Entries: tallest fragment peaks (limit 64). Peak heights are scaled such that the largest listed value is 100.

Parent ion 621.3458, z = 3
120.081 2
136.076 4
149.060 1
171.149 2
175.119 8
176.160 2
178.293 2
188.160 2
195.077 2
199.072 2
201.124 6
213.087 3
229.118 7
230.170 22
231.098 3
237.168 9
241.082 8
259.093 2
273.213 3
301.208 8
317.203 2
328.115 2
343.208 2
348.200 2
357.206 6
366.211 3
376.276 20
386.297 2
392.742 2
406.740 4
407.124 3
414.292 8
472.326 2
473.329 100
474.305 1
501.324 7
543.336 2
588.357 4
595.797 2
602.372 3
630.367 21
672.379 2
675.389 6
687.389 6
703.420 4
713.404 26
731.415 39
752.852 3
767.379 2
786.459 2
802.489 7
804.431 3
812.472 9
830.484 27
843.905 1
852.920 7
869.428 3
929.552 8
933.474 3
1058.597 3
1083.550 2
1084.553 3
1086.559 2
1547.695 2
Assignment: (tmt)-ALSETVVEESDPK(tmt)
Confidence: secure, 99%
PTMs: a TMT 6/10/11-plex tag on the N-terminus and a TMT 6/10/11-plex tag on K13 | Monoisotopic mass: 1861.0086 Da | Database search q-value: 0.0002 | Observed mass: 1861.016 Da | Residues whose order the peaks leave open: none
Labelled peaks:
120.081 2 n/a
136.076 4 n/a
149.060 1 n/a
171.149 2 n/a
175.119 8 n/a
176.160 2 n/a
178.293 2 n/a
188.160 2 n/a
195.077 2 n/a
199.072 2 n/a
201.124 6 int. LS
213.087 3 int. DP
229.118 7 int. VE
230.170 22 tag ion
231.098 3 int. ET
237.168 9 y2^2
241.082 8 int. EE-H2O
259.093 2 int. EE
273.213 3 a1
301.208 8 b1
317.203 2 n/a
328.115 2 n/a
343.208 2 n/a
348.200 2 n/a
357.206 6 n/a
366.211 3 n/a
376.276 20 y1
386.297 2 a2
392.742 2 n/a
406.740 4 n/a
407.124 3 n/a
414.292 8 b2
472.326 2 n/a
473.329 100 y2
474.305 1 n/a
501.324 7 b3
543.336 2 n/a
588.357 4 y3
595.797 2 n/a
602.372 3 a4
630.367 21 b4
672.379 2 n/a
675.389 6 y4
687.389 6 n/a
703.420 4 a5
713.404 26 b5-H2O
731.415 39 b5
752.852 3 n/a
767.379 2 n/a
786.459 2 n/a
802.489 7 a6
804.431 3 y5
812.472 9 b6-H2O
830.484 27 b6
843.905 1 n/a
852.920 7 n/a
869.428 3 n/a
929.552 8 b7
933.474 3 y6
1058.597 3 b8
1083.550 2 n/a
1084.553 3 n/a
1086.559 2 n/a
1547.695 2 n/a

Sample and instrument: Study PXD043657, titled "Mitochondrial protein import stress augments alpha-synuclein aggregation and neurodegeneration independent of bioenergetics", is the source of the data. Organism(s): Mus musculus. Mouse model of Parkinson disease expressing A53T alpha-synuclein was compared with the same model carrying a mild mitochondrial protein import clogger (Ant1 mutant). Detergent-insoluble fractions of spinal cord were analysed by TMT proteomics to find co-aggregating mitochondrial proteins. The proteins had been digested by trypsin. Data acquired on Orbitrap Fusion Lumos.